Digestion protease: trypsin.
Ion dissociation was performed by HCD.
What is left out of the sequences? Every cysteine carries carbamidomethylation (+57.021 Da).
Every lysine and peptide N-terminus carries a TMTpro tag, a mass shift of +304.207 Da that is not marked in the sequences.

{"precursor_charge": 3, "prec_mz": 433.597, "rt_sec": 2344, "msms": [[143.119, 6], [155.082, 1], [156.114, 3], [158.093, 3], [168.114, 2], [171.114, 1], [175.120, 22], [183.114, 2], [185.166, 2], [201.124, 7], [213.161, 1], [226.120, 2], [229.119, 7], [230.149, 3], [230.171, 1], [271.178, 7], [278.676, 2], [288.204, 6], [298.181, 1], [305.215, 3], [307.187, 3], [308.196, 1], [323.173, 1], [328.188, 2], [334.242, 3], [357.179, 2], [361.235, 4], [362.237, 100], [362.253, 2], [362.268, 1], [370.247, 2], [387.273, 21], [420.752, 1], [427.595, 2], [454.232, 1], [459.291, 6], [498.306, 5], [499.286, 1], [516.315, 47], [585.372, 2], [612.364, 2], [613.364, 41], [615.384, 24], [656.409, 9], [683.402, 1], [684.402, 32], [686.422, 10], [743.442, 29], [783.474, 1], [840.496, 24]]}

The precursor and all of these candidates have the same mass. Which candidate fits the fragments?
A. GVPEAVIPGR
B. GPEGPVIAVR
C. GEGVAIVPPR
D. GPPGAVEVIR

The answer is D, GPPGAVEVIR.

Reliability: 99%
Annotation: internal-AV-CO (143.12) | internal-PG (155.08) | y1-NH3 (158.09) | internal-AV (171.11) | y1 (175.12) | internal-VI-CO (185.17) | internal-VE-CO (201.12) | internal-VI (213.16) | internal-PGA (226.12) | internal-VE (229.12) | y2-NH3 (271.18) | y2 (288.20) | whole tag (305.22) | y5^2 (308.20) | internal-PPGA (323.17) | internal-VEV (328.19) | a1 (334.24) | internal-GAVE (357.18) | b1 (362.24) | y3-NH3 (370.25) | y3 (387.27) | y8^2 (420.75) | prec-H2O^3 (427.60) | internal-PGAVE (454.23) | b2 (459.29) | y4-H2O (498.31) | y4-NH3 (499.29) | y4 (516.32) | a4 (585.37) | b4 (613.36) | y5 (615.38) | a5 (656.41) | b5 (684.40) | y6 (686.42) | y7 (743.44) | b6 (783.47) | y8 (840.50)